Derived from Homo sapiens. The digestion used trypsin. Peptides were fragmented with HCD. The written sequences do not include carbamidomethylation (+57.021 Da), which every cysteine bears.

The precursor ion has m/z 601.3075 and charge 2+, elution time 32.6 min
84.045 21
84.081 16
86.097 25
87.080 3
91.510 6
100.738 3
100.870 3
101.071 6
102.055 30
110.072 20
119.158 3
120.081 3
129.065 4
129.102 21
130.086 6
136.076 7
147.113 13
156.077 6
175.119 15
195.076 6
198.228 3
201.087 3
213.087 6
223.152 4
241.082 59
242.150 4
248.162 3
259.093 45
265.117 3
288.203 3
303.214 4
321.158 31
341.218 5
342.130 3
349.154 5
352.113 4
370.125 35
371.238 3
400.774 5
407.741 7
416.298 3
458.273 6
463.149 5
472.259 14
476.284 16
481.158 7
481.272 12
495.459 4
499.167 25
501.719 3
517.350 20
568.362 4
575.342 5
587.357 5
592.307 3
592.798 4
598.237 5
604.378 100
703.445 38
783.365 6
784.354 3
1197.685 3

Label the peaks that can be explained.
y1 at 147.113, y2 at 303.214, y3 at 416.298, y4 at 517.350, y5 at 604.378, y6 at 703.445, y8++ at 481.272, b2 at 241.082, b3 at 370.125, b4 at 499.167, b5 at 598.237, y1-H2O at 129.102, y1-NH3 at 130.086, y5-NH3 at 587.357, y7-H2O++ at 407.741, b3-H2O at 352.113, b4-H2O at 481.158, a1 at 84.045, a2 at 213.087, a3 at 342.130, precursor-H2O++ at 592.307, precursor-NH3++ at 592.798, internal EE at 259.093, internal TLR at 371.238, internal STLR at 458.273, imm(K-NH3) at 84.081, imm(L/I) at 86.097, imm(Q) at 101.071, imm(E) at 102.055

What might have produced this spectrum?
(-17.03)-QEEEVSTLRK, probability 99%

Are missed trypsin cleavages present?
1, located after R9.

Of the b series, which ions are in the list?
b2, b3, b4 and b5.

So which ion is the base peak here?
The ion at m/z 604.378 is y5, corresponding to the last 5 residues (STLRK), charge 1+.